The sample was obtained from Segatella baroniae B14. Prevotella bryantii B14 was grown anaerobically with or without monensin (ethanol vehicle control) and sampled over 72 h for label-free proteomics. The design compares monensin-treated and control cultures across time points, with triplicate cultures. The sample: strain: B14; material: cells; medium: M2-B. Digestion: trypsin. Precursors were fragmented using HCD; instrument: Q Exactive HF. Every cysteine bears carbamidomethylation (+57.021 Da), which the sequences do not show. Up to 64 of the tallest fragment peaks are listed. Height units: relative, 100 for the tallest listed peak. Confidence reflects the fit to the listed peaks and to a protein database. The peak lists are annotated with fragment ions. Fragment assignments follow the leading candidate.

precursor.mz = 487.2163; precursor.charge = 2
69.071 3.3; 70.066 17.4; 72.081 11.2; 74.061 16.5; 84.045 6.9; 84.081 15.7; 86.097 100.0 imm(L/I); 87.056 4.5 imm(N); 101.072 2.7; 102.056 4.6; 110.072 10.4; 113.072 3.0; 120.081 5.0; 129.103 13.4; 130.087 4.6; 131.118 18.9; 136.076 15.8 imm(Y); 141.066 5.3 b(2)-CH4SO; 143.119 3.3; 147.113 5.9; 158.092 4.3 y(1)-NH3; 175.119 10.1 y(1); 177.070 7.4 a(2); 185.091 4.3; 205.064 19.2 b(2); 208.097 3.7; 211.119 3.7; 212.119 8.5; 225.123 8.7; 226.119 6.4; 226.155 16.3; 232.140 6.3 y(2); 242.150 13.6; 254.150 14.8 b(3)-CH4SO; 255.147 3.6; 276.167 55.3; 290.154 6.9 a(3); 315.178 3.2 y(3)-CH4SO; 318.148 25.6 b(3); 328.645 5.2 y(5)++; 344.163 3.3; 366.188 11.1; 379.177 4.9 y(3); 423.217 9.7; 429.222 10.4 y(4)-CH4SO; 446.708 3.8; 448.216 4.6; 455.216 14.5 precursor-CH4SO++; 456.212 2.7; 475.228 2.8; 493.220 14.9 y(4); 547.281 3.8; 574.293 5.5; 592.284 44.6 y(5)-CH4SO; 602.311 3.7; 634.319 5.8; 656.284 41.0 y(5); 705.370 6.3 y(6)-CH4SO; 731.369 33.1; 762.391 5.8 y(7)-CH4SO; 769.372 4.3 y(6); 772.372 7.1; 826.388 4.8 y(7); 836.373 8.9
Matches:
1. M(ox)GIYNM(ox)GR (high)
Elemental formula: C39H64N12O13S2
Error: +2.4 ppm
Bonds covered: 7 of 7
Protein: TonB-dependent receptor (PBR_1563, D8DTX7)
Position in protein: 737-744
Organism: Segatella baroniae
Apparently also in the isolation window: IQPSVGDTR, charge 2, m/z 486.76; its peaks: 242.15 [b(2)], 276.17 [y(2)], 448.22 [y(4)], 547.28 [y(5)], 634.32 [y(6)], 731.37 [y(7)]